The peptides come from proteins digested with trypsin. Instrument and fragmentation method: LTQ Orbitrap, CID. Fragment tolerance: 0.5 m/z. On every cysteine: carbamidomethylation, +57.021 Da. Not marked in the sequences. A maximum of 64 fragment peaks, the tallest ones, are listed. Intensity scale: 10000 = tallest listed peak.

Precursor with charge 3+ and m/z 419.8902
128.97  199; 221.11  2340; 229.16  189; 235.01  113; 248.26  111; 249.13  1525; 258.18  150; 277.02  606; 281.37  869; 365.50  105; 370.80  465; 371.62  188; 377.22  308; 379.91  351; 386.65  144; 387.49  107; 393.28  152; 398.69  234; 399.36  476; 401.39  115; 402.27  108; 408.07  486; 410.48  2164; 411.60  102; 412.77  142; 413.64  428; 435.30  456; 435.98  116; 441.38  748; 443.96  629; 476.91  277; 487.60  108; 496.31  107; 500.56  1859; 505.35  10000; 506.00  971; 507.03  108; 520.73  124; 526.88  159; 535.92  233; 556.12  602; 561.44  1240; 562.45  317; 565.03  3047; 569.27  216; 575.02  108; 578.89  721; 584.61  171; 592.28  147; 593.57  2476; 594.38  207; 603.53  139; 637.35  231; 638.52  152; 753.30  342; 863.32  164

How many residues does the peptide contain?
13 residues long.

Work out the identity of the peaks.
| m/z | ion |
|---|---|
| 753.30 | y(7) |
| 441.38 | y(9) 2+ +GA |
| 476.91 | y(10) 2+ +A |
| 578.89 | y(12) 2+ +FG |
| 249.13 | b(2) +TF |
| 281.37 | b(7) 2+ |
| 221.11 | a(2) |
| 505.35 | y(11) 2+ or b(6) |

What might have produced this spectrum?
TFGAGAGEIHAVK [0.99]

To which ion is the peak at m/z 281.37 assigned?
At m/z 281.37: b(7) 2+, corresponding to the first 7 residues (TFGAGAG), charge 2+.